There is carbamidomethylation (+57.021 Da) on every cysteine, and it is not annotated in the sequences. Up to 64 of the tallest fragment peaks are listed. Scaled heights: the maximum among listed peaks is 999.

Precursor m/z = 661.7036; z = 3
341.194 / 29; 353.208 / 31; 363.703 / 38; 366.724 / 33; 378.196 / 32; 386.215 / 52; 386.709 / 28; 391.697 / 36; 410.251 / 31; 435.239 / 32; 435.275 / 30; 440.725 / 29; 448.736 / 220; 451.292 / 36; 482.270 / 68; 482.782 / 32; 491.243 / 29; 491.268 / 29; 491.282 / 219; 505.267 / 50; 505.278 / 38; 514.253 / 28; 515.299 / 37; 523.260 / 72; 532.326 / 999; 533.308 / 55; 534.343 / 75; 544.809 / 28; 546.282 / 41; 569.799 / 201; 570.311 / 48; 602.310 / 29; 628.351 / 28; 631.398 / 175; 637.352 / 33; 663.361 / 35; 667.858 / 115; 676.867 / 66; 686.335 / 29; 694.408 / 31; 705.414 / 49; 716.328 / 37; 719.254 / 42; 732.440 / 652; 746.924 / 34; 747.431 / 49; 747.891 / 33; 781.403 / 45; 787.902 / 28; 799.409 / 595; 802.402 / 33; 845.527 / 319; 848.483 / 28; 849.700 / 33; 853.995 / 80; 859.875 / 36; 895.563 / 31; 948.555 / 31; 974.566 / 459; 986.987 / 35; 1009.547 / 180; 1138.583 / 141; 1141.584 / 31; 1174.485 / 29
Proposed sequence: YLTLHGNPIEITVPFLR, probability 99%
PTMs: none; Calculated mass: 1982.0989 Da; Bonds covered: 12 of 16; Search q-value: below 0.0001; Precursor neutral mass: 1982.089 Da; Residues whose order the peaks leave open: Y1-L2, G6-N7, F15-R17
Ion assignments: y6^2+ 366.724; b3 378.196; b7-NH3^2+ 391.697; y3 435.275; b8^2+ 448.736; b4 491.282; b9^2+ 505.278; y4-NH3 515.299; y4 532.326; b10^2+ 569.799; b5 628.351; y5 631.398; b12-H2O^2+ 667.858; b12^2+ 676.867; y6 732.440; y13^2+ 746.924; y13^2+ M+1 747.431; b7-H2O 781.403; b7 799.409; y7 845.527; y15^2+ 853.995; y8 974.566; b9 1009.547; b10 1138.583

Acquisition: Sample origin: Adineta vaga. Recorded for this sample: material: whole animal soluble protein extract. Enzyme used for proteolysis: trypsin. The mass spectrometer used for acquisition was timsTOF Pro.